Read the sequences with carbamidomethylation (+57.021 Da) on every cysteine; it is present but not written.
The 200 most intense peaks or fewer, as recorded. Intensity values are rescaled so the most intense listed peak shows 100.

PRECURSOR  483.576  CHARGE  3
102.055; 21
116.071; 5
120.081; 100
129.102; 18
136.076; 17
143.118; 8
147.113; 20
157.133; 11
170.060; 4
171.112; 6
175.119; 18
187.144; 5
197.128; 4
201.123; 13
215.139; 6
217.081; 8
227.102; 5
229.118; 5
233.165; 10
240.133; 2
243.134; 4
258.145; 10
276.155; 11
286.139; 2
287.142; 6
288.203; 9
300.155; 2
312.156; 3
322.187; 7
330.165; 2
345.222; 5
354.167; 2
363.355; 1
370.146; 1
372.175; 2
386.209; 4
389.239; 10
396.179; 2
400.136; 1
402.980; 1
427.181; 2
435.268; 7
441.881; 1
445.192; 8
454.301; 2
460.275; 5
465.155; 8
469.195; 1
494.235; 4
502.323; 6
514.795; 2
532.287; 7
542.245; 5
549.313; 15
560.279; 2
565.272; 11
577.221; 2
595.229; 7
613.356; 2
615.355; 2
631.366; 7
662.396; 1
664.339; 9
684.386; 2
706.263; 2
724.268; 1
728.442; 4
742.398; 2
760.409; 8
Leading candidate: TDIDPFEEIIEK
ID confidence: 0.99
Measured neutral mass: 1447.706 Da; Residues whose order the peaks leave open: T1-D2
Fragment ions: 102.055 Imm-E, 120.081 Imm-F, 129.102 y1-18, 147.113 y1, 201.123 int(DI-28), 215.139 int(EI-28), 217.081 b2, 229.118 int(DI), 243.134 int(EI), 258.145 y2-18, 276.155 y2, 312.156 b3-18, 330.165 b3, 354.167 int(EEI-18), 372.175 int(EEI), 389.239 y3, 427.181 b4-18, 445.192 b4, 502.323 y4, 542.245 b5, 560.279 y9^2, 613.356 y5-18, 631.366 y5, 742.398 y6-18, 760.409 y6

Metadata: The proteins were cleaved with trypsin. Acquisition was done on Q Exactive HF.